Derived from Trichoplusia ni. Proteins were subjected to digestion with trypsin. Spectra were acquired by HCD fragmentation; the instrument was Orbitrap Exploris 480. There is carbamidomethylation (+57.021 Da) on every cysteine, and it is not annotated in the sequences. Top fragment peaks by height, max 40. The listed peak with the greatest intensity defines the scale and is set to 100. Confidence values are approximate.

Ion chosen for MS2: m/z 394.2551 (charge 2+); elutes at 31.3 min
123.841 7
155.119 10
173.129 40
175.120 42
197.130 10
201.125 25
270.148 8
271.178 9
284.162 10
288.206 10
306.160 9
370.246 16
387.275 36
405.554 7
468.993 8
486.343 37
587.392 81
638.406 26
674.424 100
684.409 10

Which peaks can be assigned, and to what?
- y6, 674.424
- y5, 587.392
- y1, 175.120
- a2, 173.129
- y4, 486.343
- y3, 387.275
- b2, 201.125
- y3-NH3, 370.246
- b3-H2O, 284.162
- y2, 288.206
- y2-NH3, 271.178

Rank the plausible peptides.
LSTVVIR (99%)

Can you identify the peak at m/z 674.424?
m/z: 674.424 | Ion: y6 | Description: the last 6 residues (STVVIR), charge 1+

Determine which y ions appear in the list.
y1, y2, y3, y4, y5 and y6.

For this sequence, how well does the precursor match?
Calculation gives m/z 394.2554, hence an error of -0.9 ppm.

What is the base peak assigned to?
It is y6 at m/z 674.424: the last 6 residues (STVVIR), charge 1+.